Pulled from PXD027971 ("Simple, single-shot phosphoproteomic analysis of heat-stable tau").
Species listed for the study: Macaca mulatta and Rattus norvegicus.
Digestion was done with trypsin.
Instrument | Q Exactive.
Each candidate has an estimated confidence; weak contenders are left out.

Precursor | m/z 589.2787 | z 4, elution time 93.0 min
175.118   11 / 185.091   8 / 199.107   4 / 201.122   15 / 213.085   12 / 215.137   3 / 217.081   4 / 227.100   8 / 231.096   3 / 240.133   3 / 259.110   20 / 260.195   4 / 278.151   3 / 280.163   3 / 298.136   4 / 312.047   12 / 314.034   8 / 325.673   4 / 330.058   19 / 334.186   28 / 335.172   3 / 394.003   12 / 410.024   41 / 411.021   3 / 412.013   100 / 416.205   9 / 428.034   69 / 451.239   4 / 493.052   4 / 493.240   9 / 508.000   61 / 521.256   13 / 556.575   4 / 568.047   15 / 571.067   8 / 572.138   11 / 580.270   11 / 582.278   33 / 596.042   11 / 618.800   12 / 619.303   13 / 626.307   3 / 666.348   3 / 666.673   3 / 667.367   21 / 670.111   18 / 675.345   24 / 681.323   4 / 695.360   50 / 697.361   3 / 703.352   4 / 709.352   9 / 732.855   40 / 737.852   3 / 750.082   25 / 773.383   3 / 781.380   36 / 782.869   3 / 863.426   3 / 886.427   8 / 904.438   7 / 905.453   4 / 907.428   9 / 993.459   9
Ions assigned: y2 at 278.15, y3 at 335.17, y5 at 493.24, y6 at 580.27, y7 at 681.32, y10 at 993.46, y12²⁺ at 618.80, y13²⁺ at 675.35, y14²⁺ at 732.86, y15²⁺ at 781.38, y15³⁺ at 521.26, b3 at 416.21, b5-H3PO4 at 582.28, b6-H3PO4 at 695.36, internal PDLSRP at 666.35, y12²⁺ iso1 at 619.30
Top hit: MQRPS[Phospho]LPDLSRPNTTSGTGMK
Match confidence: 99%
Chemical formula: C93H161N30O35PS2; Share of listed intensity explained: 30%; Bonds covered: 11 of 20; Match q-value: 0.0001; Precursor neutral mass: 2353.086 Da; Stretches of unproven order: M1-R3, P4-L6, S10-R11, P12-T14, G17-T18, M20-K21